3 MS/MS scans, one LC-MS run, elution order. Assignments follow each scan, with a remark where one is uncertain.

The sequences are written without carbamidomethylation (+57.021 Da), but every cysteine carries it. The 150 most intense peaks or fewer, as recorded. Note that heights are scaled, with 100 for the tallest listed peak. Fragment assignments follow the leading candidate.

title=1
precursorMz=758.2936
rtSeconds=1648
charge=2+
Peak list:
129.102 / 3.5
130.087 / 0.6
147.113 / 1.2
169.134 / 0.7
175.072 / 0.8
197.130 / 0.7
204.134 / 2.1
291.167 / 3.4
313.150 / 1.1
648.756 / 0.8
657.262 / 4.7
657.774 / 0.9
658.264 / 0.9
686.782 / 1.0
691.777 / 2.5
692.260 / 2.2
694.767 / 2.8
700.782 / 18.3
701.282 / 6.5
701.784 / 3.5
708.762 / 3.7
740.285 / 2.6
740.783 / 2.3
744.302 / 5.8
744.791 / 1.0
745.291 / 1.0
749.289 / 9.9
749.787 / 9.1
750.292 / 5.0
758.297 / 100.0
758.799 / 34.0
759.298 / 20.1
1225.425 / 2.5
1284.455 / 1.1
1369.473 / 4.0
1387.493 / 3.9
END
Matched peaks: none made
Suggested sequence: unassigned
Observed mass: 1514.573 Da

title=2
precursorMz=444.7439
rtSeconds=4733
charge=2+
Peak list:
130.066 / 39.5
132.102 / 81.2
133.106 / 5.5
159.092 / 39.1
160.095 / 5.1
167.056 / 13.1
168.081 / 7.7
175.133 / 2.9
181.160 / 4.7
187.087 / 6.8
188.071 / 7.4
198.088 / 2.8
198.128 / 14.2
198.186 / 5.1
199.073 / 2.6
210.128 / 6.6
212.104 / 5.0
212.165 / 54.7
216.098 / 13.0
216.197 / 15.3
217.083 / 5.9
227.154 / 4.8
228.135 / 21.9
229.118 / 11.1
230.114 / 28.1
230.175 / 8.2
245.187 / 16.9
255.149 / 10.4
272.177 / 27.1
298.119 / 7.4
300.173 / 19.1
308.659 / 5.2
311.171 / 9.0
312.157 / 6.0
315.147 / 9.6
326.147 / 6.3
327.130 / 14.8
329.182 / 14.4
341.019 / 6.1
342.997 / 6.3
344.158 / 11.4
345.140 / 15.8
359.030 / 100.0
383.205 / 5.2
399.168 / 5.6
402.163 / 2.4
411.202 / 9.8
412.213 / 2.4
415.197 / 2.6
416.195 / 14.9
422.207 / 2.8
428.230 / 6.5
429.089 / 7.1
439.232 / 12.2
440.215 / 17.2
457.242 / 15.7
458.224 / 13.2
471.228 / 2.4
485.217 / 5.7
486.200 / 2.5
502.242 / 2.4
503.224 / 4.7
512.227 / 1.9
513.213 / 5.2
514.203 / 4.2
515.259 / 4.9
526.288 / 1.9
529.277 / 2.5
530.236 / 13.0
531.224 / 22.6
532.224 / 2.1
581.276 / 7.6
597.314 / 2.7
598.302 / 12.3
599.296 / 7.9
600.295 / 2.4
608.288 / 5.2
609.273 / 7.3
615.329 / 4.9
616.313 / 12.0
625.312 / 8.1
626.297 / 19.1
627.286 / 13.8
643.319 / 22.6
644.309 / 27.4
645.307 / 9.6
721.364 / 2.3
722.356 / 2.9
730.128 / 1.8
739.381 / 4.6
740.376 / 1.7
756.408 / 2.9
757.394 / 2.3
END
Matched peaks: none made
Suggested sequence: unassigned
Observed mass: 887.473 Da

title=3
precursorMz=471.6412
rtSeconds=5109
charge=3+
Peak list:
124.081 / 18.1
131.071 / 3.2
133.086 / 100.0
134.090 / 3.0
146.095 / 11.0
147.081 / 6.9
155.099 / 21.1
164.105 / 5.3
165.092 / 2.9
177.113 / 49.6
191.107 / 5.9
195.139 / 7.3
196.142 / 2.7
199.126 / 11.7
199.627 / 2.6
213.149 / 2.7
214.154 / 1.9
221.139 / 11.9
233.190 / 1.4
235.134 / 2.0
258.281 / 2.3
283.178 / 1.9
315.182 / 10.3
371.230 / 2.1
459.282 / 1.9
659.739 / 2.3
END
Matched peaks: none made
Suggested sequence: no peptide assigned
Observed mass: 1411.902 Da

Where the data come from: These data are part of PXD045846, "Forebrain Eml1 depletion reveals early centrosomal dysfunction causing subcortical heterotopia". organism=Mus musculus. Conditions of this sample: strain: Neuro2A; material: cells; genotype: BioID-EML1 T243A mutant; treatment: biotin; dose: 0.05 mM; extract: streptavidin pull-down of biotinylated proteins. Peptides were produced with trypsin as the protease. Measured on Q Exactive (HCD).